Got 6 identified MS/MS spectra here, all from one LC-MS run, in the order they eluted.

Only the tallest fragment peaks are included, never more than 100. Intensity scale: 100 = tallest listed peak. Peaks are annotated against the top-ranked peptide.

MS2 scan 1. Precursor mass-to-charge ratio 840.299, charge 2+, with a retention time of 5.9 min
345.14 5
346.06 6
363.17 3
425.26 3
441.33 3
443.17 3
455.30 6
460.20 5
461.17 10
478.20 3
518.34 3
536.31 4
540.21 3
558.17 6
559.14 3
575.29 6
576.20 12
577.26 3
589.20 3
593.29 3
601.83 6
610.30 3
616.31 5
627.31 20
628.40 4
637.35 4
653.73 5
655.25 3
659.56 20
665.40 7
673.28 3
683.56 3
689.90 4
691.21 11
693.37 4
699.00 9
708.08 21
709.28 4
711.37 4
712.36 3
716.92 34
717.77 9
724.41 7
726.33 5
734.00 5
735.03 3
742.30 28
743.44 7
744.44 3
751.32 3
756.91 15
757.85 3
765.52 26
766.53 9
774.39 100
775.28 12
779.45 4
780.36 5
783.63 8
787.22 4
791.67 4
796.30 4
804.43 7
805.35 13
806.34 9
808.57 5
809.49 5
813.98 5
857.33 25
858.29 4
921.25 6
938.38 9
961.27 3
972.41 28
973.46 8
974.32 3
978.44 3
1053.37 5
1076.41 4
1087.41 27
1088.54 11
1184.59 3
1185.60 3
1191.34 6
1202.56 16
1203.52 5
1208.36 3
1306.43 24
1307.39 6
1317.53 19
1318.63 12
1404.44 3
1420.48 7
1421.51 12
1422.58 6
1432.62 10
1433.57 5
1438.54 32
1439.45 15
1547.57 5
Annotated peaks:
y3 +DDN	363.17
y4 +D	478.20
y6 +DD	708.08
y8 +DD	938.38
y9 +D	1053.37
y13	1438.54
y14(2+) +Q	783.63
b4	455.30
b6 +GD	627.31
b7 +D	742.30
b8 +D	857.33
b9 +D	972.41
b10 +D	1087.41
b11 +D	1202.56
b12 +D	1317.53
b13 +D	1432.62
b13(2+)	716.92
b14 +D	1547.57
b14(2+)	774.39
y3-H2O	345.14
y3-NH3	346.06
y4-H2O	460.20
y4-NH3	461.17
y5-NH3	576.20
y8-NH3	921.25
y11-NH3	1208.36
y13-H2O	1420.48
y13-NH3	1421.51
b6-NH3	610.30
b7-H2O	724.41
y6-NH3 or y12(2+)	691.21
y5-NH3 M+1	577.26
b6 M+1	628.40
y6 M+1	709.28
b7 M+1	743.44
b8 M+1	858.29
b9 M+1	973.46
b10 M+1	1088.54
b11 M+1	1203.52
b12 M+1	1318.63
y13-NH3 M+1	1422.58
b13 M+1	1433.57
y13 M+1	1439.45
Peptide candidates:
#1 IQGRGDDDDDDDDDN, 99%
Explained intensity: 63% | Backbone bonds with an ion: 12 of 14 | Peptide ends: one end was not made by the enzyme

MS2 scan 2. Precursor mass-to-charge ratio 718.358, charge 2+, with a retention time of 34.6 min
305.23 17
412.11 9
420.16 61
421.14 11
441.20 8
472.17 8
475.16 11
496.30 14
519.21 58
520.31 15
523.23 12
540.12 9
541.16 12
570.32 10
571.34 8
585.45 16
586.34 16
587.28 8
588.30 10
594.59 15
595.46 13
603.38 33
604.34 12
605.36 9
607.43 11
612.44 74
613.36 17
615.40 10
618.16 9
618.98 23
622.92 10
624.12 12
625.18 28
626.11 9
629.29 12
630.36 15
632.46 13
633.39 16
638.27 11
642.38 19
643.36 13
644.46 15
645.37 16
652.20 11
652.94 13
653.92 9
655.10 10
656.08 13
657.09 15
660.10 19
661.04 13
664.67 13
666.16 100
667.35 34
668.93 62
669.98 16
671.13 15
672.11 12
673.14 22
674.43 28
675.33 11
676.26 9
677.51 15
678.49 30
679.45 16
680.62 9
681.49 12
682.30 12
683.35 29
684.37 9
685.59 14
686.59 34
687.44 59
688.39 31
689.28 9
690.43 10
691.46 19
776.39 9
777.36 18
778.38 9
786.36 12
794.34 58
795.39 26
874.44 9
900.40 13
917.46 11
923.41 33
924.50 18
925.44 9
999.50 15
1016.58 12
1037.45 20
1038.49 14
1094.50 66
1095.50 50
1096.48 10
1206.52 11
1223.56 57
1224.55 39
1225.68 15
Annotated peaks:
y3 +SAK	305.23
y4 +D	420.16
y5 +V	519.21
y6 +F	666.16
y7 +Q	794.34
y8 +E	923.41
y9 +N	1037.45
y10 +G	1094.50
y11 +E	1223.56
y11(2+)	612.44
y12(2+) +L	668.93
b8	917.46
y7-H2O	776.39
y7-NH3	777.36
y11-NH3	1206.52
b8-NH3	900.40
y4 M+1	421.14
y5 M+1	520.31
y6 M+1	667.35
y7-NH3 M+1	778.38
y7 M+1	795.39
y8 M+1	924.50
y9 M+1	1038.49
y10 M+1	1095.50
y11 M+1	1224.55
Peptide candidates:
#1 VLEGNEQFVDSAK, 99%
Explained intensity: 44% | Backbone bonds with an ion: 10 of 12 | Peptide ends: one end was not made by the enzyme

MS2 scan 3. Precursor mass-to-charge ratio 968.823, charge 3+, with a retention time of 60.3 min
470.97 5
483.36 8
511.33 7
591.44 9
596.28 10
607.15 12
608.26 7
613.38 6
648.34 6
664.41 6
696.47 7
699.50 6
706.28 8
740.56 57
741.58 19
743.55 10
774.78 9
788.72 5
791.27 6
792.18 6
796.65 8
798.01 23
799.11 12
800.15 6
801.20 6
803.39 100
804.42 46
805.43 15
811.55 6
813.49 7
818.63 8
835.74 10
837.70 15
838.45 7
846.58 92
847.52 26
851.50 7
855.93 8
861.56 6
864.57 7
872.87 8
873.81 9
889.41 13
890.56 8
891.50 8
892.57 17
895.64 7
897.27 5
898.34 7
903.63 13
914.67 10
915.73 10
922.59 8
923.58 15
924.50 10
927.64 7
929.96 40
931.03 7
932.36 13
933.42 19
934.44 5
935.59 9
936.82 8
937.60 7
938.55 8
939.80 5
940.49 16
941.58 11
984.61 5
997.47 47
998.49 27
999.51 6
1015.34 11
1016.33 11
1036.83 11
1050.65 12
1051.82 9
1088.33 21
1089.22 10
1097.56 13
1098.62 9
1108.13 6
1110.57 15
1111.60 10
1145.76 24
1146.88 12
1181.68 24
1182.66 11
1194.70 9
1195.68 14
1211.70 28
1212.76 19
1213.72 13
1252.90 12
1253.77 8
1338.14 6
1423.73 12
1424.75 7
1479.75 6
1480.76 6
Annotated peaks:
y6	607.15
y7 +V	706.28
y8 +P	803.39
y9 +H	940.49
y10 +G	997.47
y11 +L	1110.57
y12 +A	1181.68
y12(2+)	591.44
y16	1479.75
y16(2+)	740.56
y17(2+) +N(deam)	798.01
y18(2+) +P	846.58
y19(2+) +N	903.63
y22(2+) +KQL	1088.33
y23(2+) +D	1145.76
y25(2+) +DV	1252.90
y25(3+)	835.74
y28(3+) +LGI	929.96
b6	613.38
b9 +DKQ	984.61
b10 +L	1097.56
b11 +N	1211.70
b13 +PN(deam)	1423.73
b17(2+)	861.56
b21(2+)	1050.65
b8-H2O	838.45
y8 M+1	804.42
y9 M+1	941.58
y10 M+1	998.49
b10 M+1	1098.62
y11 M+1	1111.60
y12 M+1	1182.66
b13 M+1	1424.75
Peptide candidates:
#1 DLGIDVDKQLNPN(deam)GGAIALGHPVGASGC(cam)R picked at isotope +2, 90%
Explained intensity: 54% | Backbone bonds with an ion: 16 of 28

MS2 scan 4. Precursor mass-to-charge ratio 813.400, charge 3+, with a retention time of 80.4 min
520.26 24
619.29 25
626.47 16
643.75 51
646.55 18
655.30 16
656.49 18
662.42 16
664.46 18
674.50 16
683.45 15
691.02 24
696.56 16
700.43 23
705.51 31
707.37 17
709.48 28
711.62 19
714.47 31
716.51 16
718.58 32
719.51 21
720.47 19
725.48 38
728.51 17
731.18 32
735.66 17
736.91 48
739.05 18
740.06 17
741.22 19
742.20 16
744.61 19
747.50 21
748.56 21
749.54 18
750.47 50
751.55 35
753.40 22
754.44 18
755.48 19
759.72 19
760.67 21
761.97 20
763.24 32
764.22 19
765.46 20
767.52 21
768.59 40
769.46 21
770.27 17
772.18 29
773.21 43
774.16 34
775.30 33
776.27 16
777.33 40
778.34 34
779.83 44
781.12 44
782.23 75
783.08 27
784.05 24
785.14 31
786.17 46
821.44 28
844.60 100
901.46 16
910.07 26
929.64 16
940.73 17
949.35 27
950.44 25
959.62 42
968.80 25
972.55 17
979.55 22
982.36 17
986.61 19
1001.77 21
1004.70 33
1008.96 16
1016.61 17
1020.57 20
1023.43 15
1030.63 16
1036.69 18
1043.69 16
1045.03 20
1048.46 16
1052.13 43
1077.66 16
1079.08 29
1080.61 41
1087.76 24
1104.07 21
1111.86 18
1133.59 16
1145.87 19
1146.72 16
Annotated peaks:
y5	520.26
y6 +V	619.29
y7 +M	750.47
y8 +A	821.44
y9 +Q	949.35
y10 +A	1020.57
y11 +L	1133.59
y15(2+)	753.40
y19(2+)	940.73
y21(2+) +AG	1004.70
b15(2+)	709.48
b18(2+) +AQA	844.60
b19(2+) +M	910.07
b20(2+) +V	959.62
b22(2+) +NA	1052.13
b23(2+) +G	1080.61
Peptide candidates:
#1 TNDVAGDGTTTATVLAQAMVNAGMK picked at isotope +1, 90%
Explained intensity: 21% | Backbone bonds with an ion: 12 of 24

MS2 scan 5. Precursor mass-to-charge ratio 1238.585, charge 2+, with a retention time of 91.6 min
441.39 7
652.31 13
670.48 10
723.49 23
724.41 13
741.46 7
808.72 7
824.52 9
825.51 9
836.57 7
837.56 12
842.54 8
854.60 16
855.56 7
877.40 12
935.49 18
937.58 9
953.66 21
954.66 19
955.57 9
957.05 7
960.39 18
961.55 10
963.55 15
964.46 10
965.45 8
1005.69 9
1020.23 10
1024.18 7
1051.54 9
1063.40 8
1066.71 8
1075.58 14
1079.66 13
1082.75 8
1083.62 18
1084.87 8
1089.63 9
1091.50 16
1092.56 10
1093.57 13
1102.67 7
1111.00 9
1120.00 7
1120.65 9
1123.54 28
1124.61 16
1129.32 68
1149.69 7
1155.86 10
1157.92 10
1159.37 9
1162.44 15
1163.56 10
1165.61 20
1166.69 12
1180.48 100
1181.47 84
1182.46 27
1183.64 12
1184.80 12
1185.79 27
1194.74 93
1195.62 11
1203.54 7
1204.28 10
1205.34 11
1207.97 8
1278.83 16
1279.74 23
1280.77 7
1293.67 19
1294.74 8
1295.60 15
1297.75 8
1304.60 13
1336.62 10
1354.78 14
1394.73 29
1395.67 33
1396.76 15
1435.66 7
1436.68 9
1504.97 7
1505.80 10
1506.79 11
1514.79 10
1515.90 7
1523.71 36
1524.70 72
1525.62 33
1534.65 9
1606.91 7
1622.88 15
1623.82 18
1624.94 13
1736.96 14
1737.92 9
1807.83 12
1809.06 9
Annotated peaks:
y10	963.55
y11 +C(cam)	1123.54
y12 +G	1180.48
y13 +I	1293.67
y14 +T	1394.73
y15 +E	1523.71
y16 +V	1622.88
b6	670.48
b7 +A	741.46
b8 +L	854.60
b9 +V	953.66
b10 +E	1082.75
b7-H2O	723.49
b8-H2O	836.57
b8-NH3	837.56
b12-H2O	1278.83
b12-NH3	1279.74
b8 M+1	855.56
y10 M+1	964.46
y11 M+1	1124.61
y12 M+1	1181.47
b12-NH3 M+1	1280.77
y13 M+1	1294.74
y16 M+1	1623.82
Peptide candidates:
#1 EGIIQEALVETIGC(cam)SGMTHSAAMA, 90%
Explained intensity: 33% | Backbone bonds with an ion: 9 of 23 | Peptide ends: one end was not made by the enzyme

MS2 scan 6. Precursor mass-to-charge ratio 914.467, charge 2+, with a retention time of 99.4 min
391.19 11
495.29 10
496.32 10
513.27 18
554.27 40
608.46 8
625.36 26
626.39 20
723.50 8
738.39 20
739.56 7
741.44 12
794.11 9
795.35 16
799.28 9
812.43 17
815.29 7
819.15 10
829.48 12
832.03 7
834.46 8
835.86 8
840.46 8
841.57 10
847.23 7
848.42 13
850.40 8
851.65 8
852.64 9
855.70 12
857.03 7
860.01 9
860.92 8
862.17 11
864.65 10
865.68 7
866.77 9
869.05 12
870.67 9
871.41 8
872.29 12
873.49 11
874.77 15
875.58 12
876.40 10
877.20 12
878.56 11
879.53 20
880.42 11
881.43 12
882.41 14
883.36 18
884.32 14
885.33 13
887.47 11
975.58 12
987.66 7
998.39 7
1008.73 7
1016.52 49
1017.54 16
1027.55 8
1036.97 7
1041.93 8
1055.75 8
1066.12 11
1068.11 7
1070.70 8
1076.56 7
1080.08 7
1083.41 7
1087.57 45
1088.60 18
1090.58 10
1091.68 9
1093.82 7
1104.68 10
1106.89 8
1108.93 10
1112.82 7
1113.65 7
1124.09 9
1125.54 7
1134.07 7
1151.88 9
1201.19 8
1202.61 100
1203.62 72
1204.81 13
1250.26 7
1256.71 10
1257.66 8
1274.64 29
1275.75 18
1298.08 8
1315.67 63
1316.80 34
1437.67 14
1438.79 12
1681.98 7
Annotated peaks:
y3 +MLK	391.19
y4 +Y	554.27
y5 +A	625.36
y6 +L	738.39
y8 +DY	1016.52
y9 +A	1087.57
y10 +D	1202.61
y11 +L	1315.67
y14(2+) +NDL	829.48
b5	513.27
b6 +L	626.39
b7 +D	741.44
b8 +A	812.43
b10 +DY	1090.58
b12 +LA	1274.64
b13 +Y	1437.67
b15 +ML	1681.98
b5-H2O	495.29
b8-NH3	795.35
b12-H2O	1256.71
y6 M+1	739.56
y8 M+1	1017.54
y9 M+1	1088.60
b10 M+1	1091.68
b12 M+1	1275.75
y11 M+1	1316.80
b13 M+1	1438.79
Peptide candidates:
#1 GINDLLDADYLAYMLK, 99%
Explained intensity: 46% | Backbone bonds with an ion: 10 of 15 | Peptide ends: one end was not made by the enzyme

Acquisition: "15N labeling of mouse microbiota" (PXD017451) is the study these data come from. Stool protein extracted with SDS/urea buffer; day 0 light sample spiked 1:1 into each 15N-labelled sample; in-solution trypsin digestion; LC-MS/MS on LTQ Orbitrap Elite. Recorded for this sample: organism: Mus musculus gut microbiota; material: stool; treatment: 15N-labelled diet; mixture: labelled sample plus unlabelled day 0 reference. Enzyme used for proteolysis: trypsin. Setup: LTQ Orbitrap Elite, CID. Fragment tolerance: 0.5 m/z.